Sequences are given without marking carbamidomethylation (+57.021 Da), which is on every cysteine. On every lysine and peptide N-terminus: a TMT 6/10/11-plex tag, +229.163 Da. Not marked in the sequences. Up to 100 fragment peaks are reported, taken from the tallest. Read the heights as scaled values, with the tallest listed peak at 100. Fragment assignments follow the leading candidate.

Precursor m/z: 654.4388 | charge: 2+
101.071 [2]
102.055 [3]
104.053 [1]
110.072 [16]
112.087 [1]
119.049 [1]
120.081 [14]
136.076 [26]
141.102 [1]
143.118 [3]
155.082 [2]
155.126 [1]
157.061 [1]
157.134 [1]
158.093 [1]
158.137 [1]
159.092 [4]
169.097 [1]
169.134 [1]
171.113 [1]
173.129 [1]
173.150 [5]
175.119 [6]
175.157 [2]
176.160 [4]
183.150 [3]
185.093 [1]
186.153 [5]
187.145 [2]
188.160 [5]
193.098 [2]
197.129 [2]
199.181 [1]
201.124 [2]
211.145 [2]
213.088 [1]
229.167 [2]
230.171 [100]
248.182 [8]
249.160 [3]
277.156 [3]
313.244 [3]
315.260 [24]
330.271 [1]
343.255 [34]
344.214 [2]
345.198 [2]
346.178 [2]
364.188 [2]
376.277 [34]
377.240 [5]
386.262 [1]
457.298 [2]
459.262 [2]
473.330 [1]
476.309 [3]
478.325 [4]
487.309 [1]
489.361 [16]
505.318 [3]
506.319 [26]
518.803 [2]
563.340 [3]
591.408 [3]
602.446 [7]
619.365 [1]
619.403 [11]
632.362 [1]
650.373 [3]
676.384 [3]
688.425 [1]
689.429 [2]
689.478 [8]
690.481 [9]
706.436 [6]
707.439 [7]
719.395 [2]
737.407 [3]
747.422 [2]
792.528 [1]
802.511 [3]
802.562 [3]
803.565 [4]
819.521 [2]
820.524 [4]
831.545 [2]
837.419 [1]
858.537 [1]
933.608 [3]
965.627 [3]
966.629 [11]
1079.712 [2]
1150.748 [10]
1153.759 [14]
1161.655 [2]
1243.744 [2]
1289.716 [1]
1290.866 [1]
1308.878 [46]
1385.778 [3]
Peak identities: {"376.277": "y1", "489.361": "y2", "602.446": "y3", "689.478": "y4", "802.562": "y5", "965.627": "y6", "343.255": "b1", "506.319": "b2", "619.403": "b3", "706.436": "b4", "819.521": "b5", "688.425": "b4-18", "315.260": "a1", "478.325": "a2", "591.408": "a3", "346.178": "int YIS-18", "364.188": "int YIS", "136.076": "immonium Y", "230.171": "cleaved tag"}
Ranking:
1. IYISLLK	confident, 99%
Modifications: only the fixed ones
Elemental formula: C58[13C]8H112N10[15N]2O14
Precursor mass error: +0.0 ppm
Matched intensity: 51%
Source protein: Catenin delta-1 (CTNND1, O60716)
Taxon: Homo sapiens

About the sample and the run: This one is from Homo sapiens. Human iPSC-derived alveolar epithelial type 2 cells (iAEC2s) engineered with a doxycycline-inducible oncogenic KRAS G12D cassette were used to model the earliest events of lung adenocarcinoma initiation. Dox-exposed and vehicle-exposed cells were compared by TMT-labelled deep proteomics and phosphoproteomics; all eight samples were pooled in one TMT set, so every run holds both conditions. Recorded for this sample: strain: iPSC line with NKX2-1 GFP and SFTPC tdTomato reporters; material: iPSC-derived alveolar epithelial type 2 cells; genotype: doxycycline-inducible KRAS G12D in AAVS1; extract: whole proteome; tmt mix: doxycycline vs vehicle. Proteolytic enzyme: trypsin. Instrument of acquisition: Q Exactive HF-X. Where isotope peaks gave a fragment's charge, it was converted to its singly charged m/z.